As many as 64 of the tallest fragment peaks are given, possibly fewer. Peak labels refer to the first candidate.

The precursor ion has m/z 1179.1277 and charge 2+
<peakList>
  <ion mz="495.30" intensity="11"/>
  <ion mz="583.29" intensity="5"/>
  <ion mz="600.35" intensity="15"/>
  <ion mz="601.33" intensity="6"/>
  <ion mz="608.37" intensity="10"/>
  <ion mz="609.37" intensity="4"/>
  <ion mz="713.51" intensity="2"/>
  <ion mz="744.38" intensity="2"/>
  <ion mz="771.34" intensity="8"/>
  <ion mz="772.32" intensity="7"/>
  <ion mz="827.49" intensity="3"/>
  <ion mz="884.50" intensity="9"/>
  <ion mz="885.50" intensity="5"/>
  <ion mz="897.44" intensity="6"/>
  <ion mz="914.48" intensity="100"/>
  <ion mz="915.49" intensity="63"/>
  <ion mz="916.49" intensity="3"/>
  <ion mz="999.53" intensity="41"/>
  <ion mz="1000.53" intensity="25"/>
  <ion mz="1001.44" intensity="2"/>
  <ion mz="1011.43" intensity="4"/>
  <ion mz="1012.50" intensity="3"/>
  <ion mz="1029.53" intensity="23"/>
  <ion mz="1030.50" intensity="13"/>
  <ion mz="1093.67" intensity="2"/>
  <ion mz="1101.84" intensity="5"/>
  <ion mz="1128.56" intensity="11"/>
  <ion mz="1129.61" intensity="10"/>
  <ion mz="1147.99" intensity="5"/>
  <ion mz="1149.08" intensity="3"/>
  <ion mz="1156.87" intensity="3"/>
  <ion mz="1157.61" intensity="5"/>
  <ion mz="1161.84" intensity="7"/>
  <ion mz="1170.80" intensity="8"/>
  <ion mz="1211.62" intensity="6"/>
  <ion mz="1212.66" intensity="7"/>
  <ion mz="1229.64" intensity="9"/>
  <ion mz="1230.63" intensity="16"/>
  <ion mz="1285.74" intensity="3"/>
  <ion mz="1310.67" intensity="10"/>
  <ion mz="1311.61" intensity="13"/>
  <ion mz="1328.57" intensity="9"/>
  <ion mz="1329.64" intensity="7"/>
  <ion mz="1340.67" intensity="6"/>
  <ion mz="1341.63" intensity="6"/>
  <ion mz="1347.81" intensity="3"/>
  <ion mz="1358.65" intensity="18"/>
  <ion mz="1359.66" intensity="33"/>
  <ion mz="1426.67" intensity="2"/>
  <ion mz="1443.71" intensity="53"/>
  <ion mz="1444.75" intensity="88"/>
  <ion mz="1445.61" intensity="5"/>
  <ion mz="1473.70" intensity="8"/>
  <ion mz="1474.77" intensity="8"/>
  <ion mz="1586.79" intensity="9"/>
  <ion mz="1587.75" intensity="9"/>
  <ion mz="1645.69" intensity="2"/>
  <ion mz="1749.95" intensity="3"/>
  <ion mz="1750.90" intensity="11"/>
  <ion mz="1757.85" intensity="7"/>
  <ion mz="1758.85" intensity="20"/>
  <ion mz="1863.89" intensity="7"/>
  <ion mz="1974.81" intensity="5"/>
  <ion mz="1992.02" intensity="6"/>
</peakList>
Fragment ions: 495.30 [b2] | 583.29 [y5-NH3] | 600.35 [y5] | 601.33 [y5 isotope] | 608.37 [b3] | 609.37 [b3 isotope] | 713.51 [y6] | 771.34 [b4] | 827.49 [y7] | 884.50 [b5] | 885.50 [b5 isotope] | 897.44 [y8-NH3] | 914.48 [y8] | 915.49 [y8 isotope] | 999.53 [b6] | 1000.53 [b6 isotope] | 1011.43 [y9-H2O] | 1029.53 [y9] | 1030.50 [y9 isotope] | 1128.56 [b7 or y10] | 1229.64 [b8 or y11] | 1310.67 [b9-H2O] | 1311.61 [b9-NH3] | 1328.57 [b9] | 1329.64 [b9 isotope] | 1340.67 [y12-H2O] | 1341.63 [y12-NH3] | 1358.65 [y12] | 1426.67 [b10-NH3] | 1443.71 [b10] | 1473.70 [y13] | 1474.77 [y13 isotope] | 1586.79 [y14] | 1587.75 [y14 isotope] | 1749.95 [y15] | 1757.85 [b13]
Interpretation: [TMT6plex]-HQLYIDETVN[Deamidated]SNIPTNLR
Probability: 0.99
Modified residues: a TMT 6/10/11-plex tag on the N-terminus and deamidation on N10; Precursor mass error: +7.7 ppm; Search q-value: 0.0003; Protein: Fibrinogen beta chain (FGB, P02675); Residues: 179-196; Organism: Homo sapiens; Residues the ladder does not order: H1-Q2, E7-V9, P14-R18

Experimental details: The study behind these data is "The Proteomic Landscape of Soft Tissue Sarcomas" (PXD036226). The sample was obtained from Homo sapiens. The sample: material: formalin-fixed paraffin-embedded tumour tissue; clinical group: soft tissue sarcoma; mixed: 10 sarcoma patient samples plus pooled reference; fraction: high-pH fraction 04. Peptides were produced with trypsin as the protease. Peptides were fragmented with CID and the spectra were recorded on Orbitrap Fusion Lumos. Fragment tolerance: 0.5 m/z.